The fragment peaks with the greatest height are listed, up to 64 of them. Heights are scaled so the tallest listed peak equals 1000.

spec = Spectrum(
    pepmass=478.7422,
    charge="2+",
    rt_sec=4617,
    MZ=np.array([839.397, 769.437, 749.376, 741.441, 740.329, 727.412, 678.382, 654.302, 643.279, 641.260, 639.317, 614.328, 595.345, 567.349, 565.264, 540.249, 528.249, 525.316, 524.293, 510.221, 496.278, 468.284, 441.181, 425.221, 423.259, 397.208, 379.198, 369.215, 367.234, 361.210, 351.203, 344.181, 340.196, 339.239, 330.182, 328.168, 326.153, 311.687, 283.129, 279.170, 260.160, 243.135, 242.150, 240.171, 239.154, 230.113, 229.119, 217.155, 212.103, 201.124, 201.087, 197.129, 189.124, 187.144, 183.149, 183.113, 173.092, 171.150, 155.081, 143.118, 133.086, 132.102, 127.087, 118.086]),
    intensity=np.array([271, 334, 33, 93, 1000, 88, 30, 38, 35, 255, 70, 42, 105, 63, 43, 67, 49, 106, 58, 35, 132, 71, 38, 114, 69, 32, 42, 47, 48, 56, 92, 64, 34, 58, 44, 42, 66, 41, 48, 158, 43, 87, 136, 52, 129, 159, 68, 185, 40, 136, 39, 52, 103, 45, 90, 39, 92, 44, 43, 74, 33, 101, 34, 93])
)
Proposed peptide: AEDPPMVVV [0.99]
Monoisotopic mass: 955.4685 Da
Error: +1.4 ppm
Intensity explained: 39%
Bonds covered: 5 of 8
Protein match: Ras GTPase-activating-like protein IQGAP1 (IQGAP1, P46940)
Taxon: Homo sapiens
Observed mass: 955.470 Da
Order taken from the database: A1-E2, D3-P5
Annotated peaks: y1 118.086, y2 217.155, b2 201.087, b5 510.221, b6 641.260, b7 740.329, b8 839.397, a2 173.092, int(PPM) 326.153, int(PMV) 328.168, int(MVV) 330.182, int(PPMV) 425.221, int(DPPM) 441.181, int(PPMVV) 524.293

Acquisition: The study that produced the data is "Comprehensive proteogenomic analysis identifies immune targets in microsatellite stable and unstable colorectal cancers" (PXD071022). Material from Homo sapiens was analysed. Sample conditions: material: primary tumor tissue (large intestine); clinical group: mucinous adenocarcinoma; extract: HLA class I peptides (W6/32 immunoprecipitation). Data were acquired on peptides that had not been treated with a protease. Measurements were performed with Orbitrap Ascend as the instrument.